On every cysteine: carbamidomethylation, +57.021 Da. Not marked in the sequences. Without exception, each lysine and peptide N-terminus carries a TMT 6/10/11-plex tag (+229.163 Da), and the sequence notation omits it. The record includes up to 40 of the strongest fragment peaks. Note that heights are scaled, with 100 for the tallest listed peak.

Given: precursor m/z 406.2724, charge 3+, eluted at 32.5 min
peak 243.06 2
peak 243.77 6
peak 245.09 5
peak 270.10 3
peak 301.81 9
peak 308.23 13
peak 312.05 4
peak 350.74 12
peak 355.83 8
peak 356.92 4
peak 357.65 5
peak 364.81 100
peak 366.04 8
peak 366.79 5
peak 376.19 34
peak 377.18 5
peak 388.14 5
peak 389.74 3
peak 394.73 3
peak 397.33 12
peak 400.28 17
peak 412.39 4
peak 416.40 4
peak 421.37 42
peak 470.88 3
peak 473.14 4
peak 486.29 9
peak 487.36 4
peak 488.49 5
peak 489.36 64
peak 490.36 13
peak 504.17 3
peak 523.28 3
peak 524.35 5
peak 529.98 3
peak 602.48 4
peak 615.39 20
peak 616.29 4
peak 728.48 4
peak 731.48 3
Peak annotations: {"376.19": "y1", "489.36": "y2", "602.48": "y3", "301.81": "y3++", "416.40": "b2", "615.39": "b4", "308.23": "b4++", "728.48": "b5", "364.81": "b5++", "421.37": "b6++", "400.28": "prec-H2O+++", "377.18": "y1 M+1", "490.36": "y2 M+1", "616.29": "b4 M+1"}
Candidate: VSAQILK
Confidence: 0.95
Formula: C50[13C]8H103N11[15N]2O14
Cleavages seen: 4 of 6
Protein: Protein diaphanous homolog 2 (DIAPH2, O60879)
Taxon: Homo sapiens
Precursor neutral mass: 1215.795 Da
Order not shown by the fragments: V1-S2, A3-Q4

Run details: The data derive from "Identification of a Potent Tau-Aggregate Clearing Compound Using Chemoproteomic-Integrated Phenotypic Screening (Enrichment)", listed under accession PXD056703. Sample: Homo sapiens. Sample details: strain: SH-SY5Y; material: cell lysate; extract: streptavidin enrichment of probe-labelled proteins. The peptides result from digestion with trypsin. Spectra were recorded on Orbitrap Fusion Lumos using CID fragmentation. Fragment masses are of low resolution, good to about 0.5 m/z.